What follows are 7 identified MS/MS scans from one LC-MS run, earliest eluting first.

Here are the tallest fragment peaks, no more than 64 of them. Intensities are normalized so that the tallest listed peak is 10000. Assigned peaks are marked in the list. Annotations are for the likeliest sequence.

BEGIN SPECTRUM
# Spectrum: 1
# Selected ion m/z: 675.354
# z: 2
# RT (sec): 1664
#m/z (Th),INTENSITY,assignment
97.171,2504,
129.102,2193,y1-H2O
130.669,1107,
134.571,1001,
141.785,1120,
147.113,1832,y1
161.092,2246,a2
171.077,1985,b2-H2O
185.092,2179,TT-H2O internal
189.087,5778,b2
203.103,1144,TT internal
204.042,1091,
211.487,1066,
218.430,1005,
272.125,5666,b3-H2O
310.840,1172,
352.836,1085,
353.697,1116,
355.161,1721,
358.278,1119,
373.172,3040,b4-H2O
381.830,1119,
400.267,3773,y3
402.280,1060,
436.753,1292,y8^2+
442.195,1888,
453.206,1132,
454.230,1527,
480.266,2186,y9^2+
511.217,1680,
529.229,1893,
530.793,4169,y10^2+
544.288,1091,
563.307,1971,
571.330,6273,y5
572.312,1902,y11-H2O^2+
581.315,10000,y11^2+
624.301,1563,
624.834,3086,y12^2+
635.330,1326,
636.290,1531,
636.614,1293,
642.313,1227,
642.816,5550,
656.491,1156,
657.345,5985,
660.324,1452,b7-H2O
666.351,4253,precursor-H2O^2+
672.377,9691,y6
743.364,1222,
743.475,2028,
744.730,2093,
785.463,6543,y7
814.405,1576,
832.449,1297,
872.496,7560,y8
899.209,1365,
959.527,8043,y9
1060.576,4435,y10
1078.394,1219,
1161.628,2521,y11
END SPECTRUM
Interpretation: TSTTSSLTGNPRK
Confidence: 99%
Modifications: none; Backbone bonds with an ion: 10 of 12

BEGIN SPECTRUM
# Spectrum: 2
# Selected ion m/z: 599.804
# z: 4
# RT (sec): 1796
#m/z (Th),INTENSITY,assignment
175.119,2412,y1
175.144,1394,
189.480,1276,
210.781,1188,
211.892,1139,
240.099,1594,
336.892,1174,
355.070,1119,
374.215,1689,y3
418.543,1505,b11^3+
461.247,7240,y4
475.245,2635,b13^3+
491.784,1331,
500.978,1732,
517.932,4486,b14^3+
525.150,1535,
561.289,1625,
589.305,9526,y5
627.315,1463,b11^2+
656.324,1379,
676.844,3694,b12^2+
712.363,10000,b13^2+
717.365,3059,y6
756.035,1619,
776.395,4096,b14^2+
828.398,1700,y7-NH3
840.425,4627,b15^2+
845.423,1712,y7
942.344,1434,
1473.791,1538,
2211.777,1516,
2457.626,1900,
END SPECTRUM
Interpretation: LPQQHQGQAHQVAQQQQSQAR
Confidence: 90%
Modifications: none; Backbone bonds with an ion: 9 of 20

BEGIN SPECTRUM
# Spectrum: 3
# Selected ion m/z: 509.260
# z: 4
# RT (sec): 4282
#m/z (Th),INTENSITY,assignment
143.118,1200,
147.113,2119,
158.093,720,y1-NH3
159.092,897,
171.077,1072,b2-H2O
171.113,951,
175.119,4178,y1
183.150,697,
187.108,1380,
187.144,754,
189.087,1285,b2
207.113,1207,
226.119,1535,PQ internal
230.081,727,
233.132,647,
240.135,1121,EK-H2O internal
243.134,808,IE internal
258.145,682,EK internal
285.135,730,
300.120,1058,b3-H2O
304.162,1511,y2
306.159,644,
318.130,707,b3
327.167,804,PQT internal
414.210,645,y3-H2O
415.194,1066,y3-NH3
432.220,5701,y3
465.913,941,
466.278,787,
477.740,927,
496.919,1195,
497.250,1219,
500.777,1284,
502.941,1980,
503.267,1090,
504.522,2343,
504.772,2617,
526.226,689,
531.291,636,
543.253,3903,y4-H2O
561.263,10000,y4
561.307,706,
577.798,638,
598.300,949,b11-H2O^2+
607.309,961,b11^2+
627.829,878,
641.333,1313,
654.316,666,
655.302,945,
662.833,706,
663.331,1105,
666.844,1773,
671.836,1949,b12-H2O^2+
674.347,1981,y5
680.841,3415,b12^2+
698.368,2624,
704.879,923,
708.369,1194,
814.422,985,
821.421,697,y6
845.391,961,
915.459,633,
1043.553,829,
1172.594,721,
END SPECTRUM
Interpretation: STEKPKEPQTSFIEQER
Confidence: 99%
Modifications: none; Backbone bonds with an ion: 8 of 16

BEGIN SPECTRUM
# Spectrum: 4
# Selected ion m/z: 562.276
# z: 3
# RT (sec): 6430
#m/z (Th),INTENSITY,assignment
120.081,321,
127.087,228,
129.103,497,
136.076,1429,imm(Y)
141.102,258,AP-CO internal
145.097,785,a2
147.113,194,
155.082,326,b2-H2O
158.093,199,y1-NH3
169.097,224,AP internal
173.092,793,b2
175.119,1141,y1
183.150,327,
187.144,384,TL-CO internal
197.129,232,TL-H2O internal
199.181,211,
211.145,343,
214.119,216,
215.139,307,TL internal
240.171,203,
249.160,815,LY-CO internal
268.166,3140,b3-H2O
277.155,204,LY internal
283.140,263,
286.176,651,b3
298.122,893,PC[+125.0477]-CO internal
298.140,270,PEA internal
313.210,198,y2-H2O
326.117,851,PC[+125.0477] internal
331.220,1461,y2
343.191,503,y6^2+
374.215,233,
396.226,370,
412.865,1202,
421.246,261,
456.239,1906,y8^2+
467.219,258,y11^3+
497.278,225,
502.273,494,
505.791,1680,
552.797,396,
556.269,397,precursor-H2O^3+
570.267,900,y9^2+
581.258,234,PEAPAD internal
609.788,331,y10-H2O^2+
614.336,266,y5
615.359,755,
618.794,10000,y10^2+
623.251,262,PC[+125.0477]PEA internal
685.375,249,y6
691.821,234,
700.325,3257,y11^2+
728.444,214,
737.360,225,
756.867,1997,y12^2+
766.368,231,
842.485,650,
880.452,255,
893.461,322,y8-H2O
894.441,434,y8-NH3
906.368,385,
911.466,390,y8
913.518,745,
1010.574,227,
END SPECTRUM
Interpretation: ATLYPC[+125.0477]PEAPADRR
Confidence: 99%
Modifications: N-ethylmaleimide on C6; Backbone bonds with an ion: 9 of 13

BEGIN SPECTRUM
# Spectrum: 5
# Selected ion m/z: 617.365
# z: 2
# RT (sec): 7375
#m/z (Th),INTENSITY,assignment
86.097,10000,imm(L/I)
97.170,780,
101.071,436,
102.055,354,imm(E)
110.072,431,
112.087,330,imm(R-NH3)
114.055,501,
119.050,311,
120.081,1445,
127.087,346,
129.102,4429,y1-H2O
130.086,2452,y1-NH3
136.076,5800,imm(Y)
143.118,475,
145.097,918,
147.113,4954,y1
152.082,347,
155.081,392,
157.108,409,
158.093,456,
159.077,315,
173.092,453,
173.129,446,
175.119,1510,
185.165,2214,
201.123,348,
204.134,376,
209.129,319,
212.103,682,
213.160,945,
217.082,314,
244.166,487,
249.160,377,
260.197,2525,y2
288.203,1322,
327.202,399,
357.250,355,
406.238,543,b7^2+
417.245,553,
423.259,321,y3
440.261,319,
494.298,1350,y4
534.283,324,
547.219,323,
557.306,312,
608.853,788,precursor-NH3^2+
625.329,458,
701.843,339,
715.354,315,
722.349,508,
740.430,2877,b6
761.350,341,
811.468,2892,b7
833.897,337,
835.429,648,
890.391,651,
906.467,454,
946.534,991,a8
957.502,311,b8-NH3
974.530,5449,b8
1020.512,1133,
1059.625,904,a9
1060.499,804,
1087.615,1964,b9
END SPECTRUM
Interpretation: RLLLEDAYIK
Confidence: 90%
Modifications: none; Backbone bonds with an ion: 4 of 9
Likely interfering peptide: ATGLETLC[+125.0477]DGK, 2+, precursor 616.79. Ions: b2 173.092, y2 204.134, y4 547.219, y6 761.350, y7 890.391, y9 1060.499

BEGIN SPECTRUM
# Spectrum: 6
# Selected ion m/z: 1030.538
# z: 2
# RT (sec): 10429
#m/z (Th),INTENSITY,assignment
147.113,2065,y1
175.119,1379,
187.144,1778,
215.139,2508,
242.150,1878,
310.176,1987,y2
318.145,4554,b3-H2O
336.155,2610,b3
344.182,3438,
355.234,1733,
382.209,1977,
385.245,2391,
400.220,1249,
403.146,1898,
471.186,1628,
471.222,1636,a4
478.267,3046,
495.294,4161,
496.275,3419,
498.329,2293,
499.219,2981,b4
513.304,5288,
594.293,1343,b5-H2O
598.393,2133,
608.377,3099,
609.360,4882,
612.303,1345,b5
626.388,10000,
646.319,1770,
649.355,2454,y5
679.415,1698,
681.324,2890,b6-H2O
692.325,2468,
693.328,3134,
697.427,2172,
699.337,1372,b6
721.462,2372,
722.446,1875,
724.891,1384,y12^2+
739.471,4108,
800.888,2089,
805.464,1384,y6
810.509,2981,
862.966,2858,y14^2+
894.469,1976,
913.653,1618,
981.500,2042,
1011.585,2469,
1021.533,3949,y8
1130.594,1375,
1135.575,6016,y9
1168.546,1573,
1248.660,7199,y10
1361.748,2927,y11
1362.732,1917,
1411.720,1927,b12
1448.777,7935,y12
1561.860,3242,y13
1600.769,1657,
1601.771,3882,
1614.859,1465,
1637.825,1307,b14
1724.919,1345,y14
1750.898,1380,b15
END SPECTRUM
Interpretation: ATYYLSILNSERPELYK
Confidence: 99%
Modifications: none; Backbone bonds with an ion: 12 of 16

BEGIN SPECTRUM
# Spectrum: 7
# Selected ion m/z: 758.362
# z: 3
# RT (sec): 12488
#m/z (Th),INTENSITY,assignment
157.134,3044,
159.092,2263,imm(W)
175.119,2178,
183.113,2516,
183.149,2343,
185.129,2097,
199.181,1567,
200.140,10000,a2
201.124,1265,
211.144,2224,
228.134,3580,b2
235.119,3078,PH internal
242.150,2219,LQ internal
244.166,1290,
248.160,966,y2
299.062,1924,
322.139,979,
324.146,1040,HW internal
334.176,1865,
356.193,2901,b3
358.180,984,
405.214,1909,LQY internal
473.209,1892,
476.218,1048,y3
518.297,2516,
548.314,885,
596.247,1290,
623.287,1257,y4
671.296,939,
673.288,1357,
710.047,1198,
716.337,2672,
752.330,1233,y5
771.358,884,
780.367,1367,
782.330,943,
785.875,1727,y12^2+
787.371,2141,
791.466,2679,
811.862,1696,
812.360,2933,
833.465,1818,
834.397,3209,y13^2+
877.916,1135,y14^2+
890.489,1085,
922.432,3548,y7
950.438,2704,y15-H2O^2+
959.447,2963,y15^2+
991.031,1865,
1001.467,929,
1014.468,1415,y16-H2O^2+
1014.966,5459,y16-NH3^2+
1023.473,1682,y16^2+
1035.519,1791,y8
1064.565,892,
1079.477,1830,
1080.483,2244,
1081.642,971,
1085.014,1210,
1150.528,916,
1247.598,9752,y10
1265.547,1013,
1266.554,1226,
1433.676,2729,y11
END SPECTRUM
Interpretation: NLQYSPHWPDIGLEFC[+125.0477]TK
Confidence: 99%
Modifications: N-ethylmaleimide on C16; Backbone bonds with an ion: 13 of 17

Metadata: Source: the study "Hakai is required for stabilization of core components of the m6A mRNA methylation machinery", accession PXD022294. The specimen is from Drosophila melanogaster. Digestion protease: trypsin. The instrument was Q Exactive Plus, and the fragmentation method was HCD.